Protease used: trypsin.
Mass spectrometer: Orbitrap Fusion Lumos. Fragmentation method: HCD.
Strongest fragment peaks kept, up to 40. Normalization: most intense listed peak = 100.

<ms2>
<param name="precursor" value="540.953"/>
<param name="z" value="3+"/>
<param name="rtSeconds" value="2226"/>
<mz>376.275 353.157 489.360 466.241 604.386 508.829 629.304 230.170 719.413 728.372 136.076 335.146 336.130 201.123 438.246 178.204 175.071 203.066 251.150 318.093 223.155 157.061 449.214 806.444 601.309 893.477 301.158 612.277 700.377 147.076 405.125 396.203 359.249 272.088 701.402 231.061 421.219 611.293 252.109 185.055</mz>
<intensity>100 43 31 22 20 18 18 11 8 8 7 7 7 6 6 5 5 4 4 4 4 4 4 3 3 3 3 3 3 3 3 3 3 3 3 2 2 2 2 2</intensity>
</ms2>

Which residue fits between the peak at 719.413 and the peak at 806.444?
With a residue mass of 87.032, serine (S) matches the gap of 87.031.

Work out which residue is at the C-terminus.
Lysine [K].

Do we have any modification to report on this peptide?
Yes, it is modified: a TMT 6/10/11-plex tag on K12.

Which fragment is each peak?
y1 376.275
y2 489.360
y3 604.386
y4 719.413
y5 806.444
y6 893.477
b3 353.157
b4 466.241
b5 629.304
b6 728.372
y1-NH3 359.249
y4-H2O 701.402
b3-H2O 335.146
b3-NH3 336.130
b4-NH3 449.214
b5-H2O 611.293
b5-NH3 612.277
a4 438.246
a5 601.309
a6 700.377
int. SS-CO 147.076
int. SS-H2O 157.061
int. SS 175.071
int. SD-H2O 185.055
int. SD 203.066
int. HI-CO 223.155
int. DD 231.061
int. HI 251.150
int. NH 252.109
int. SDD 318.093
int. SSDD 405.125
immonium Y 136.076
intact tag 230.170

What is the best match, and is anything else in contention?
{"TNHIYVSSDDIK[TMT6plex]": "99%"}